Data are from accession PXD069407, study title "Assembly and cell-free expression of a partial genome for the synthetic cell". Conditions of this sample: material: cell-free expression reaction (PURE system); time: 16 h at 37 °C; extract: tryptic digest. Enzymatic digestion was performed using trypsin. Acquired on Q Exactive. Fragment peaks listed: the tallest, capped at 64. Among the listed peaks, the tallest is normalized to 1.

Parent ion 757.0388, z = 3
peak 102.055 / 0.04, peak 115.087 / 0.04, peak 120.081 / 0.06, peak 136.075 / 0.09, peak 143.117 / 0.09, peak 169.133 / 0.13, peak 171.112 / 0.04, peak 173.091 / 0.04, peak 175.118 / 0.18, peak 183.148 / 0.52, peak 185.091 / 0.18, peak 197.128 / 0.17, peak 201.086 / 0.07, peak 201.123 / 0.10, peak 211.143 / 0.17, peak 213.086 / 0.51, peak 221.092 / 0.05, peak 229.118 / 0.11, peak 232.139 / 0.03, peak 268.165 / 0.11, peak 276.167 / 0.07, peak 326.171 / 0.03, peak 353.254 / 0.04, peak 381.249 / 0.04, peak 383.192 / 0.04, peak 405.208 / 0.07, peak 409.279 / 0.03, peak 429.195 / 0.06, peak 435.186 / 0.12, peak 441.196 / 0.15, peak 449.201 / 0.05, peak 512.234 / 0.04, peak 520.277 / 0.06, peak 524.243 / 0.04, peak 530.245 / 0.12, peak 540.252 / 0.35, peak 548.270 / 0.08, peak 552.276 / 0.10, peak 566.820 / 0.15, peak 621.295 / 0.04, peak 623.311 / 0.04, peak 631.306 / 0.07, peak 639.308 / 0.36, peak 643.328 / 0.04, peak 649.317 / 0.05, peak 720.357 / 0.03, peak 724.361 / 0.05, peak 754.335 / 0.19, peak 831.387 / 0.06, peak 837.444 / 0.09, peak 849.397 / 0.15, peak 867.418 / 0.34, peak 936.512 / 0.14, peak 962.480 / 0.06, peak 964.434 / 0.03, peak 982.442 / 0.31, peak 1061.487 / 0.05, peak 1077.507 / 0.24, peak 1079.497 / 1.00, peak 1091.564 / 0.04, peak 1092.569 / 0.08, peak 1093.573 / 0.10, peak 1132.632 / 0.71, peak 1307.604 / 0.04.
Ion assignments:
175.118  y1
276.167  y2
405.208  y3
552.276  y4
639.308  y5
754.335  y6
867.418  y7
982.442  y8
1079.497  y9
540.252  y9(2+)
1307.604  y11
221.092  b2
435.186  b4
548.270  b5
649.317  b6
720.357  b7
849.397  b8
962.480  b9
1077.507  b10
621.295  y5-H2O
964.434  y8-H2O
1061.487  y9-H2O
631.306  b6-H2O
831.387  b8-H2O
520.277  a5
173.091  internal-TA
183.148  internal-IP-CO
185.091  internal-PD-CO
201.086  internal-AE
201.123  internal-DL-CO
211.143  internal-IP
213.086  internal-PD
229.118  internal-DL
326.171  internal-DIP
429.195  internal-AEID
441.196  internal-DIPD
102.055  immonium E
120.081  immonium F
136.075  immonium Y
ID: YGVDLTAEIDIPDLDSFETR, fairly confident
Modifications: none
Elemental formula: C100H153N23O37
Monoisotopic mass: 2268.0798 Da
Error: +6.5 ppm
Matched intensity: 72%
Bonds covered: 17 of 19
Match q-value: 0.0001
Protein: Primer terminal protein (3, P03681)
Measured neutral mass: 2268.095 Da
Probable second peptide in the scan: GLPIPVVITVYADR [z=2] - b2 171.112, b3 268.165, b4 381.249, y4 524.243, y5 623.311, y6 724.361, y7 837.444, y8 936.512, y10 1132.632